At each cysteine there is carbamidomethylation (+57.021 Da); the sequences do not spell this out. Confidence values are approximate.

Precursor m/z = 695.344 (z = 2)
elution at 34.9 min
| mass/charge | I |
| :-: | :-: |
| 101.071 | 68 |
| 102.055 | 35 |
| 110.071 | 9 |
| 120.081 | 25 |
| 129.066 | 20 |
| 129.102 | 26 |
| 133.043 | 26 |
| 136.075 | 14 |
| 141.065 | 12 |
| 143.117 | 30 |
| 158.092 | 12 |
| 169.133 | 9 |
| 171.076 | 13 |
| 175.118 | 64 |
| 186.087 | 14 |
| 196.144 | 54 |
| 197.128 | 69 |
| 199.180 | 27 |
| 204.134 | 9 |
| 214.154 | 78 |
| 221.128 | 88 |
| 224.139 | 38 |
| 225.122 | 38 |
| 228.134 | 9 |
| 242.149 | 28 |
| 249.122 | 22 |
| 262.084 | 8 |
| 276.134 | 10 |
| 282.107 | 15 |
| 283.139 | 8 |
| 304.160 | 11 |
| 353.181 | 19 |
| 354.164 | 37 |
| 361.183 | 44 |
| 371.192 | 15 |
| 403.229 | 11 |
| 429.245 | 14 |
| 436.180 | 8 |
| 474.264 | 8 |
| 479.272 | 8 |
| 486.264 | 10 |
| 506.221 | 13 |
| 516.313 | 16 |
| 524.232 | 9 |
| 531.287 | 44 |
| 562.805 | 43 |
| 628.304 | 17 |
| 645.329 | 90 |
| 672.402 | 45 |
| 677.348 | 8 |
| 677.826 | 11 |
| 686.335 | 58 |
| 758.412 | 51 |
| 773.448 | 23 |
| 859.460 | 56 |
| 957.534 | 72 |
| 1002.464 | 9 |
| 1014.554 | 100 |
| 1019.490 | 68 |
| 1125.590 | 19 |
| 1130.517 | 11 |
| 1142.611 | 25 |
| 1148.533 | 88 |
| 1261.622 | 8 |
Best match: QLECTINGIGER
Confidence: very strong
Modifications: only the fixed ones
Chemical formula: C56H96N18O21S
Explained intensity: 53%
Backbone bonds with an ion: 11 of 11
Protein: 2-isopropylmalate synthase (PTTT1_LOCUS46617, A0A8J9SG73)
Location: 318-329
Observed mass: 1388.673 Da
Order taken from the database: none
Assigned peaks:
- y6, 645.329
- y10, 1148.533
- a2, 214.154
- a1, 101.071
- y9, 1019.490
- y1, 175.118
- precursor-H2O++, 686.335
- y8, 859.460
- y7, 758.412
- y3, 361.183
- y5, 531.287
- b2-H2O, 224.139
- b2-NH3, 225.122
- b3-NH3, 354.164
- imm E, 102.055
- b2, 242.149
- imm C(cam), 133.043
- b3-H2O, 353.181
- y6-NH3, 628.304
- b3, 371.192
- y1-NH3, 158.092
- y10-H2O, 1130.517
- y2, 304.160
- int IN, 228.134
- y9-NH3, 1002.464
- y11, 1261.622
- int CT, 262.084
- y4, 474.264

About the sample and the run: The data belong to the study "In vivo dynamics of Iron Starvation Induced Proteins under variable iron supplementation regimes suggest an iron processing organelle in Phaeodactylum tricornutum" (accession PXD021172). The sample was prepared from Phaeodactylum tricornutum. The sample: material: cells. Proteolytic enzyme: trypsin. The spectra were recorded on Q Exactive Plus.